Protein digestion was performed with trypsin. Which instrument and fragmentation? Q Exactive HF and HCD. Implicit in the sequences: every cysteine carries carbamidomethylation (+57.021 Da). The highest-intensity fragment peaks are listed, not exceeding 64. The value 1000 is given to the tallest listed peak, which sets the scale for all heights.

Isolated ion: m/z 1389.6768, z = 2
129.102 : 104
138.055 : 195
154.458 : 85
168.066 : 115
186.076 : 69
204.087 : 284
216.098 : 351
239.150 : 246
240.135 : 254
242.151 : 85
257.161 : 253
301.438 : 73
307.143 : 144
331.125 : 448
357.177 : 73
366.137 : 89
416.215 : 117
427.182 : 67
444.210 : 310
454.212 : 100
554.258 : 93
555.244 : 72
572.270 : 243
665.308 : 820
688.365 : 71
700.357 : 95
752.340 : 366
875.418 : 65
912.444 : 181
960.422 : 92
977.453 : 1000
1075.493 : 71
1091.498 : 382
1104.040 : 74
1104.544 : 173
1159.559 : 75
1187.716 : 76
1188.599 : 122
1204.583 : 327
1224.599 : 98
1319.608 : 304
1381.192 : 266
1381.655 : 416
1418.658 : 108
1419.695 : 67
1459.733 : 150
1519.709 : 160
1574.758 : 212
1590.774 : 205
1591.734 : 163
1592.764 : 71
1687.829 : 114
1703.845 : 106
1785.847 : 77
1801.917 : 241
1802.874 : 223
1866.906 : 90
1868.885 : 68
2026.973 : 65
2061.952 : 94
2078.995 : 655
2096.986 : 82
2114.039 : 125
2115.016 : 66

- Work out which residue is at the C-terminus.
  Lysine, i.e. K.

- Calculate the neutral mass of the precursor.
  The neutral mass is 2777.339 Da, from (m/z − 1.00728) × 2.

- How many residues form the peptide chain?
  Length: 24 residues.

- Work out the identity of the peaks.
  977.453 = y8, 665.308 = y5, 2078.995 = y18, 331.125 = b3, 1091.498 = y9, 752.340 = y6, 216.098 = b2, 1204.583 = y10, 444.210 = b4, 1319.608 = y11, 257.161 = int(QK), 572.270 = b5, 1801.917 = b16, 1574.758 = b14, 1590.774 = y14, 912.444 = b8, 1104.544 = y19++ iso1, 1519.709 = y13, 1459.733 = b13, 307.143 = y2, 2114.039 = b19, 1188.599 = b10, 416.215 = a4, 1687.829 = b15, 1418.658 = y12, 1703.845 = y15, 129.102 = y1-H2O, 454.212 = y3, 1224.599 = y21++, 700.357 = b6, 2061.952 = y18-NH3, 554.258 = b5-H2O, 960.422 = y8-NH3, 1866.906 = y16, 242.151 = int(IQ), 2096.986 = b19-NH3, 1159.559 = y20-NH3++, 1104.040 = y19++, 357.177 = int(DIQ), 555.244 = b5-NH3, 1075.493 = b9, 427.182 = b4-NH3, 2026.973 = b18

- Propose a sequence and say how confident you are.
  NTDIQKPDYLATVDINPQSPNFCK, secure, 99%

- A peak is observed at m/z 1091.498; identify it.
  That peak, m/z 1091.498, is y9: the last 9 residues (NPQSPNFCK), charge 1+.

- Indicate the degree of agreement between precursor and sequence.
  Theoretical m/z 1389.6738; mass error +2.2 ppm.